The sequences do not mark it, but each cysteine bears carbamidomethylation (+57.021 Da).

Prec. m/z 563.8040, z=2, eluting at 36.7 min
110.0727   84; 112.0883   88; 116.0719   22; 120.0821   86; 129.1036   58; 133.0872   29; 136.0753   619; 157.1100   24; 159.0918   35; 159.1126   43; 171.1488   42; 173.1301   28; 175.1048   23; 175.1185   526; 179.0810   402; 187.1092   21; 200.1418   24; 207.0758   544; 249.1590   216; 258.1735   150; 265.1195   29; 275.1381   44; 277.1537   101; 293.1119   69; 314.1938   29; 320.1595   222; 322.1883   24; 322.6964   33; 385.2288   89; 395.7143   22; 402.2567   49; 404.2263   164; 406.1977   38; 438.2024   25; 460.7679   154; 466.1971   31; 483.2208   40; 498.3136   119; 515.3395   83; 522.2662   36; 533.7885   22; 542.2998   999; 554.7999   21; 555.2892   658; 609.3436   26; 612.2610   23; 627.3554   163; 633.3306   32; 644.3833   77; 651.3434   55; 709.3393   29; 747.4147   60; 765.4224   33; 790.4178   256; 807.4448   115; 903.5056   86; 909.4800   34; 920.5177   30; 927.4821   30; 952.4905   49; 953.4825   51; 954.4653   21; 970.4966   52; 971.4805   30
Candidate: (+43.01)-YLYEIARR
Confidence in the match: 99%
Modifications: carbamylation on the N-terminus; Elemental formula: C51H79N15O14; Intensity explained: 69%; Cleavages seen: 6 of 7; Taxon: Homo sapiens; Measured neutral mass: 1125.593 Da
Matched peaks:
555.2892 → precursor-NH3++
136.0753 → immonium Y
207.0758 → b1
175.1185 → y1
179.0810 → a1
790.4178 → y6-NH3
320.1595 → b2
249.1590 → internal LY-CO
404.2263 → y6++
627.3554 → y5-NH3
460.7679 → y7++
258.1735 → y4++
498.3136 → y4-NH3
807.4448 → y6
277.1537 → internal LY
385.2288 → y3-NH3
903.5056 → y7-NH3
515.3395 → y4
644.3833 → y5
293.1119 → internal YE
402.2567 → y3
952.4905 → b7
483.2208 → b3
406.1977 → internal LYE
322.6964 → y5++
314.1938 → y2-NH3
265.1195 → internal YE-CO
612.2610 → b4
395.7143 → y6-NH3++
554.7999 → precursor-H2O++

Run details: The biological material was derived from Homo sapiens. Sample details: material: urine; clinical group: healthy; extract: protein fraction (ultrafiltration retentate, digested); fraction: fraction 6; method: LC-MS/MS, Q Exactive. Fragmentation technique: HCD.